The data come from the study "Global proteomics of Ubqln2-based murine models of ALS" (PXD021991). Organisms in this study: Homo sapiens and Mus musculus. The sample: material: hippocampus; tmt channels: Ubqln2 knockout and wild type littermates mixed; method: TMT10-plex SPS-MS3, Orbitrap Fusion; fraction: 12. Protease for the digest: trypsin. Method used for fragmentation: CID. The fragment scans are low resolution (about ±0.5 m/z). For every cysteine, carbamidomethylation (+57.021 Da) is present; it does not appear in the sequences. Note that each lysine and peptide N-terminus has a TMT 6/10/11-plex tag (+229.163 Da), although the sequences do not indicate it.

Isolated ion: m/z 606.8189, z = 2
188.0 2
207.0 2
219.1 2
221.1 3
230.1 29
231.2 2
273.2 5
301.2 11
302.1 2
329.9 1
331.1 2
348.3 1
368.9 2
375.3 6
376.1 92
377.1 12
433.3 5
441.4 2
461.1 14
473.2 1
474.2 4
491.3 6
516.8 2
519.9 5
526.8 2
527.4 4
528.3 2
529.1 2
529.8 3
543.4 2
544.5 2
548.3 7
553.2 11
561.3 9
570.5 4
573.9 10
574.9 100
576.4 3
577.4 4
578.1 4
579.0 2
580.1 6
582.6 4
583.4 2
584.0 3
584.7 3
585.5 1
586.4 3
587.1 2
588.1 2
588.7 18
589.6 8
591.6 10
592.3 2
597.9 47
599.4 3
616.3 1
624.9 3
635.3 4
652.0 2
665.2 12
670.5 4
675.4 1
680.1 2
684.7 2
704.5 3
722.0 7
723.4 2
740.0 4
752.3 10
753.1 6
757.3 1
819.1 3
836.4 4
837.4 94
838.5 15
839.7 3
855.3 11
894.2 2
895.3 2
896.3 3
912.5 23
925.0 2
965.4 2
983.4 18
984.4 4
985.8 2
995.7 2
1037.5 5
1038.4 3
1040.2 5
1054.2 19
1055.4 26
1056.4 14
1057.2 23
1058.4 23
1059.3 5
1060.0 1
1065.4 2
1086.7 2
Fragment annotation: 376.1 [y1], 491.3 [y2], 578.1 [y3], 665.2 [y4], 752.3 [y5], 912.5 [y6], 301.2 [b1], 461.1 [b2], 548.3 [b3], 635.3 [b4], 837.4 [b6], 474.2 [y2-NH3], 561.3 [y3-NH3], 895.3 [y6-NH3], 273.2 [a1], 433.3 [a2], 597.9 [p-H2O++], 377.1 [y1 isotope], 579.0 [y3 isotope], 753.1 [y5 isotope], 838.5 [b6 isotope]
Top candidate: ACSSSDK, probability 98%
Theoretical neutral mass: 1211.6222 Da; Precursor mass error: +0.9 ppm; Intensity explained: 44%; Protein match: E3 ubiquitin-protein ligase listerin (Ltn1, Q6A009); Protein's organism: Mus musculus; Observed mass: 1211.623 Da; Order not fixed by the main ion series: none